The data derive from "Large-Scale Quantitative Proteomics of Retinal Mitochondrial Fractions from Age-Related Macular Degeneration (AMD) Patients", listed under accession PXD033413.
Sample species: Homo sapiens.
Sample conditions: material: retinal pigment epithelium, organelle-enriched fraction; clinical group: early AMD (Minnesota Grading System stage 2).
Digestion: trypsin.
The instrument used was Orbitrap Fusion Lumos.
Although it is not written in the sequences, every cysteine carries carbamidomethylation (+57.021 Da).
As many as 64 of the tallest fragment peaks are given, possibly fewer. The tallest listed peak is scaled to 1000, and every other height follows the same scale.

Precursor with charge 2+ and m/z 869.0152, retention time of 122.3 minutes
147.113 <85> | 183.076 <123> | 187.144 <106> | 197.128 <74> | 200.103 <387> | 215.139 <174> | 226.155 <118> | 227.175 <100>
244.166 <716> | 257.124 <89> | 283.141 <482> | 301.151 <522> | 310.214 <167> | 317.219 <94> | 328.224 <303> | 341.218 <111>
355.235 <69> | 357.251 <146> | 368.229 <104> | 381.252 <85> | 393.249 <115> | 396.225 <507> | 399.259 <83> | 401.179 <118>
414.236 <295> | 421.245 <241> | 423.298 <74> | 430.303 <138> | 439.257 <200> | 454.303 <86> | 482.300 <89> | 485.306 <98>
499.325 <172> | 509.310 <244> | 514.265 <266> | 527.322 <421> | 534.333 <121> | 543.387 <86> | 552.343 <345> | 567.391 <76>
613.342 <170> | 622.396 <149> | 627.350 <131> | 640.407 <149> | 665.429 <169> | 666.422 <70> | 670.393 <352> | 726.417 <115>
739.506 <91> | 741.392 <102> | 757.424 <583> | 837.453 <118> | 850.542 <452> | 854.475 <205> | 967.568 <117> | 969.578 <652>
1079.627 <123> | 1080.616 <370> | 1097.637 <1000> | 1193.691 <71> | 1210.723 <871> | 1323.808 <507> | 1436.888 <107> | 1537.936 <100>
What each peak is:
ion	m/z
y1	147.113
b2-NH3	183.076
internal-TL-CO	187.144
internal-TL-H2O	197.128
b2	200.103
internal-TL	215.139
y2-H2O	226.155
internal-LL	227.175
y2	244.166
internal-QQ	257.124
b3-H2O	283.141
b3	301.151
internal-TLL-H2O	310.214
internal-TLL	328.224
internal-IQV	341.218
internal-LIQ	355.235
y3	357.251
b4-H2O	396.225
internal-SGQQ	401.179
b4	414.236
internal-LIQV	454.303
y4	485.306
a5	499.325
b5-H2O	509.310
b5	527.322
b6-H2O	622.396
b6	640.407
y6	670.393
y7	757.424
y9	969.578
y10-H2O	1079.627
y10-NH3	1080.616
y10	1097.637
y11-NH3	1193.691
y11	1210.723
y12	1323.808
y13	1436.888
y14	1537.936
Best hit: AQTLLIQVISGQQLPK (99%)
Modified residues: none
Elemental formula: C78H137N21O23
Calculated monoisotopic mass: 1736.0196 Da
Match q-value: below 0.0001
Protein's organism: Homo sapiens
Precursor neutral mass: 1736.016 Da
Order not shown by the fragments: A1-Q2, V8-I9, G11-Q12